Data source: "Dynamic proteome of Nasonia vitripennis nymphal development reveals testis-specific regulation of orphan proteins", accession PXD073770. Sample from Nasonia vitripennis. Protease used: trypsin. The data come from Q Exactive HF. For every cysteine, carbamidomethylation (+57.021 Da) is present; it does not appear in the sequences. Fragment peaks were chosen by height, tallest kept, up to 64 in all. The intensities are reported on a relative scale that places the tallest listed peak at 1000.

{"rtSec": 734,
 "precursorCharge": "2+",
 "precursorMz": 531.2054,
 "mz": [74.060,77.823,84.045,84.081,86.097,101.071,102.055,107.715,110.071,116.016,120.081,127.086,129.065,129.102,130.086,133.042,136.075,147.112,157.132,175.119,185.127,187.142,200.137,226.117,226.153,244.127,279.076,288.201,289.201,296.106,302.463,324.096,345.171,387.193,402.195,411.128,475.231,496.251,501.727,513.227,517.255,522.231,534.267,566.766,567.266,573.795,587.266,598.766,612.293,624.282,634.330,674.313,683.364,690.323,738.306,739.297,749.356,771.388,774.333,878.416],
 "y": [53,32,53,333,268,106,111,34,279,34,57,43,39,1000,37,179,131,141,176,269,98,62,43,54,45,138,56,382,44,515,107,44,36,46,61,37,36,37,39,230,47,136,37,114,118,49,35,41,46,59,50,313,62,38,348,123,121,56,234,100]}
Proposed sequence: CYSEAM[Oxidation]ER
Certainty: probable
Elemental formula: C41H64N12O17S2; Monoisotopic mass: 1060.3954 Da; Share of listed intensity explained: 25%; Backbone bonds with an ion: 4 of 7; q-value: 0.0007; Neutral mass: 1060.396 Da; Order not fixed by the main ion series: C1-Y2, A5-E7
Peak labels: 296.106 (a2), 738.306 (y6), 175.119 (y1), 133.042 (a1), 522.231 (y4), 136.075 (imm(Y)), 102.055 (imm(E)), 84.045 (imm(E-H2O)), 387.193 (y3-CH4SO), 324.096 (b2), 411.128 (b3)